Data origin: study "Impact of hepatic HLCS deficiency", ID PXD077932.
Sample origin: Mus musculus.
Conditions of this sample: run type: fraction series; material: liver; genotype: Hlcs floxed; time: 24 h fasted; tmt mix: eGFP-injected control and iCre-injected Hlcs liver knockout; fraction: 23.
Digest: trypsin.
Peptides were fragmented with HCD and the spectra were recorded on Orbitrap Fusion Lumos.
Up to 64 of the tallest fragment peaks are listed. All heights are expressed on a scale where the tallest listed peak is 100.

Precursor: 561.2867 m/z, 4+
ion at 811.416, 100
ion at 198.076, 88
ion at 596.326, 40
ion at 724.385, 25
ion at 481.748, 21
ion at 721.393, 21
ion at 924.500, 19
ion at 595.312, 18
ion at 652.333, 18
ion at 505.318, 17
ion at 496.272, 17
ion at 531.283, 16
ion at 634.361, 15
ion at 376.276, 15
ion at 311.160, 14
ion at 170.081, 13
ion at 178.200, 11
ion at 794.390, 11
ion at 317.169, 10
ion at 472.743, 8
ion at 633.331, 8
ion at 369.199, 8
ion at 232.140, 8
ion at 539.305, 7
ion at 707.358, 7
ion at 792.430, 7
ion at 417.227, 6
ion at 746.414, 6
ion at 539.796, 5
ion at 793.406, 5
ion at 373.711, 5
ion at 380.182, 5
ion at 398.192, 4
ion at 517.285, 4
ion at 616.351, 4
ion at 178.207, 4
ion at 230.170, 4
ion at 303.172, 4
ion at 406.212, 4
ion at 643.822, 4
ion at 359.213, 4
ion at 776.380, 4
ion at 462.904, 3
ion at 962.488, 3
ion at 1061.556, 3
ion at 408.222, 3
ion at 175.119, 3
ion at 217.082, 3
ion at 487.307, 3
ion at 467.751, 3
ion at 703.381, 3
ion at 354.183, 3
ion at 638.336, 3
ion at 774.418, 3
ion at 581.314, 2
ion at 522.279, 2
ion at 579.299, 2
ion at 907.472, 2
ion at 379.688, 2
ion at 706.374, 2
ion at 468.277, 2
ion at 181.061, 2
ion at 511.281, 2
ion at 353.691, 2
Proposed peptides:
* [TMT6plex]-EHHLSEVQNM[Oxidation]ASEEK[TMT6plex] 99%
Modified residues: a TMT 6/10/11-plex tag on the N-terminus, oxidation on M10 and a TMT 6/10/11-plex tag on K15; Molecular formula: C88[13C]8H154N24[15N]2O33S; Monoisotopic mass: 2241.1101 Da; Precursor error: +3.4 ppm; Share of listed intensity explained: 36%; Backbone bonds with an ion: 14 of 14; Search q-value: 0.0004; Protein match: Isocitrate dehydrogenase [NAD] subunit, mitochondrial (Idh3b, Q91VA7); Taxon: Mus musculus; Residues whose order the peaks leave open: none
Fragment assignments:
- 376.276: y1+
- 505.318: y2+
- 634.361: y3+
- 721.393: y4+
- 792.430: y5+
- 359.213: b1+
- 496.272: b2+
- 633.331: b3+
- 317.169: b3++
- 746.414: b4+
- 373.711: b4++
- 417.227: b5++
- 962.488: b6+
- 481.748: b6++
- 1061.556: b7+
- 531.283: b7++
- 595.312: b8++
- 652.333: b9++
- 487.307: y2-H2O+
- 616.351: y3-H2O+
- 703.381: y4-H2O+
- 774.418: y5-H2O+
- 408.222: b5-H2O++
- 472.743: b6-H2O++
- 522.279: b7-H2O++
- 643.822: b9-NH3++
- 468.277: a2+
- 230.170: cleaved tag